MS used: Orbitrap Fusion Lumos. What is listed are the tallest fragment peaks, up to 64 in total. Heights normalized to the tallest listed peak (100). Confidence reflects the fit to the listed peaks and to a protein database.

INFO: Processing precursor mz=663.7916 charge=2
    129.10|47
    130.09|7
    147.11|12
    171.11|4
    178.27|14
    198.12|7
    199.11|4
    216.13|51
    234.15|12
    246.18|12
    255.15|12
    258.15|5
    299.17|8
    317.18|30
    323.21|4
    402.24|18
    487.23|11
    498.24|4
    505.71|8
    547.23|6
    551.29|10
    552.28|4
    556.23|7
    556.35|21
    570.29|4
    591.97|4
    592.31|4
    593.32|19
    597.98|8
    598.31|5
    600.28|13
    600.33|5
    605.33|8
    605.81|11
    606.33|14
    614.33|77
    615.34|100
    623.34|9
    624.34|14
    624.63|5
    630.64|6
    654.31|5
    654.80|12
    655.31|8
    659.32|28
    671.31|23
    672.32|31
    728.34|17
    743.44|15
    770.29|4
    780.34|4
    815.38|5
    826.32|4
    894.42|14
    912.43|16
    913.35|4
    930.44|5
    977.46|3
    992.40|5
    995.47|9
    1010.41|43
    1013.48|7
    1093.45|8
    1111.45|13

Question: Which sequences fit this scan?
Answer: SKTPSS[+79.9663]PC[+57.0215]PASK
Estimated probability: 98%
Runners-up: -

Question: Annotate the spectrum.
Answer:
b2	216.13
y1-H2O	129.10
y9	1010.41
b3	317.18
y6	659.32
y4	402.24
y7-H3PO4	728.34
y9-H3PO4	912.43
y10	1111.45
y2	234.15
y1	147.11
b10-H3PO4	995.47
y9++	505.71
b3-H2O	299.17
b10	1093.45
y10++	556.23
y10-H3PO4	1013.48
y1-NH3	130.09
b2-H2O	198.12
b10++	547.23
y9-H2O	992.40
y8-H3PO4	815.38
y8	913.35
y7	826.32
b6-H3PO4	570.29
b2-NH3	199.11
b10-H3PO4++	498.24

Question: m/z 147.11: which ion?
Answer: The annotation at m/z 147.11 is y1, which stands for the last residue (K), charge 1+.

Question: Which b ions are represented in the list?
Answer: b2, b3 and b10.

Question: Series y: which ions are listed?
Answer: y1, y2, y4, y6, y7, y8, y9 and y10.